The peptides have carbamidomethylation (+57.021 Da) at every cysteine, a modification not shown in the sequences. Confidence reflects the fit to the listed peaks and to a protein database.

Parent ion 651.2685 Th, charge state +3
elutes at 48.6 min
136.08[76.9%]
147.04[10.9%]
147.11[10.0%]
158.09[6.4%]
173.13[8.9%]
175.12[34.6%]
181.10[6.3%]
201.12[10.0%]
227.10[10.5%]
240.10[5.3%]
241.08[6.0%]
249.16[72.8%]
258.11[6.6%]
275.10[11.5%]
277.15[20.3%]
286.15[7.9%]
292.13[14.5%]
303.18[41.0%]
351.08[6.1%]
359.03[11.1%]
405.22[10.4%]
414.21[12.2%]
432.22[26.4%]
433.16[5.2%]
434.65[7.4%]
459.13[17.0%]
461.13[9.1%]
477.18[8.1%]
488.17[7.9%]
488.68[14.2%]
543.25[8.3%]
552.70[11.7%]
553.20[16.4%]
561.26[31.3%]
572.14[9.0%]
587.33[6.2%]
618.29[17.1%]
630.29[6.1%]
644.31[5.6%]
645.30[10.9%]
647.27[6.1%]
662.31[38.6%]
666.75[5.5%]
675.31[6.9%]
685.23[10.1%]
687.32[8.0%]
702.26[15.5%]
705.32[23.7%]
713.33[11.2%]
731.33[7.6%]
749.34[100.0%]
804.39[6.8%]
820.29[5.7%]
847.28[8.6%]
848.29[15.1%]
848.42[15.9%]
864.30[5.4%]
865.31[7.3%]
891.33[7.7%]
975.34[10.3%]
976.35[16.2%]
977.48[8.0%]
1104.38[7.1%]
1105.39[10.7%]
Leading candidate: LYQPEYQEVSTEEQR, carrying an iron(III) ion in place of three protons (+52.911 Da) at an undetermined site (fairly high, 90%)
Source protein: Hypoxia up-regulated protein 1 (HYOU1, Q9Y4L1)
Species: Homo sapiens
Measured neutral mass: 1950.784 Da
Matched peaks:
136.08[76.9%] (imm(Y))
147.04[10.9%] (unassigned)
147.11[10.0%] (unassigned)
158.09[6.4%] (y1-NH3)
173.13[8.9%] (unassigned)
175.12[34.6%] (y1)
181.10[6.3%] (unassigned)
201.12[10.0%] (unassigned)
227.10[10.5%] (unassigned)
240.10[5.3%] (int(QE-H2O))
241.08[6.0%] (unassigned)
249.16[72.8%] (a2)
258.11[6.6%] (int(QE))
275.10[11.5%] (unassigned)
277.15[20.3%] (b2)
286.15[7.9%] (y2-NH3)
292.13[14.5%] (int(YQ))
303.18[41.0%] (y2)
351.08[6.1%] (unassigned)
359.03[11.1%] (unassigned)
405.22[10.4%] (b3)
414.21[12.2%] (y3-H2O)
432.22[26.4%] (y3)
433.16[5.2%] (unassigned)
434.65[7.4%] (unassigned)
459.13[17.0%] (unassigned)
461.13[9.1%] (unassigned)
477.18[8.1%] (unassigned)
488.17[7.9%] (unassigned)
488.68[14.2%] (unassigned)
543.25[8.3%] (y4-H2O)
552.70[11.7%] (unassigned)
553.20[16.4%] (unassigned)
561.26[31.3%] (y4)
572.14[9.0%] (unassigned)
587.33[6.2%] (unassigned)
618.29[17.1%] (unassigned)
630.29[6.1%] (unassigned)
644.31[5.6%] (y5-H2O)
645.30[10.9%] (unassigned)
647.27[6.1%] (unassigned)
662.31[38.6%] (y5)
666.75[5.5%] (unassigned)
675.31[6.9%] (unassigned)
685.23[10.1%] (unassigned)
687.32[8.0%] (unassigned)
702.26[15.5%] (unassigned)
705.32[23.7%] (unassigned)
713.33[11.2%] (unassigned)
731.33[7.6%] (y6-H2O)
749.34[100.0%] (y6)
804.39[6.8%] (unassigned)
820.29[5.7%] (unassigned)
847.28[8.6%] (b6)
848.29[15.1%] (unassigned)
848.42[15.9%] (y7)
864.30[5.4%] (unassigned)
865.31[7.3%] (unassigned)
891.33[7.7%] (unassigned)
975.34[10.3%] (b7)
976.35[16.2%] (unassigned)
977.48[8.0%] (unassigned)
1104.38[7.1%] (b8)
1105.39[10.7%] (unassigned)

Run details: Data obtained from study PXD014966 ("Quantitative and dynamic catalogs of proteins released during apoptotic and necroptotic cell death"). In terms of species, the sample is from Homo sapiens. Recorded for this sample: time: 7 h; method: label-free. Digestion: trypsin. The method of fragmentation was HCD.